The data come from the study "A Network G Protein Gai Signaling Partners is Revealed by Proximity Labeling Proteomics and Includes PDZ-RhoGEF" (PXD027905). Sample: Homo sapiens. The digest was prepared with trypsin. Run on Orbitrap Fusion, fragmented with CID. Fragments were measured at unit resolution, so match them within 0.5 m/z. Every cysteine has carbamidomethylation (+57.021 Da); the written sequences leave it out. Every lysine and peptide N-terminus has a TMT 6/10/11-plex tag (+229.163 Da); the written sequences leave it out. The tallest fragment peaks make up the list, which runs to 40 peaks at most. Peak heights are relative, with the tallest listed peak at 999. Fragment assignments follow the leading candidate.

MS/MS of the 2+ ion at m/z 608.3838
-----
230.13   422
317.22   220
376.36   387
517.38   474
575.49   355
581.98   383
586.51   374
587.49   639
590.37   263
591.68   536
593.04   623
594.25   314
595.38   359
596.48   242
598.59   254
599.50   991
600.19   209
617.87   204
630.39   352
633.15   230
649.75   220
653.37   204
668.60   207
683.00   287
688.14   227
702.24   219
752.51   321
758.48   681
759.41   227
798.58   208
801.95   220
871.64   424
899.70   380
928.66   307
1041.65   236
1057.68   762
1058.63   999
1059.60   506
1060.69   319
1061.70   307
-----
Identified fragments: y4^2+ (230.13), y5 +Q (586.51), y7 +VL (798.58), y8 +T (899.70), b1 +S (317.22), b3 +TV (517.38), b4 +L (630.39), b5 +Q (758.48), b6 +L (871.64), b7 +G (928.66), b8 +I (1041.65), p-18^2+ (599.50), b5 iso1 (759.41)
Best match: STVLQLGIR
Estimated probability: 0.99
Other candidates: none found
Chemical formula: C51[13C]4H99N14[15N]O15
Monoisotopic mass: 1214.7550 Da
Matched intensity: 35%
Cleavages seen: 8 of 8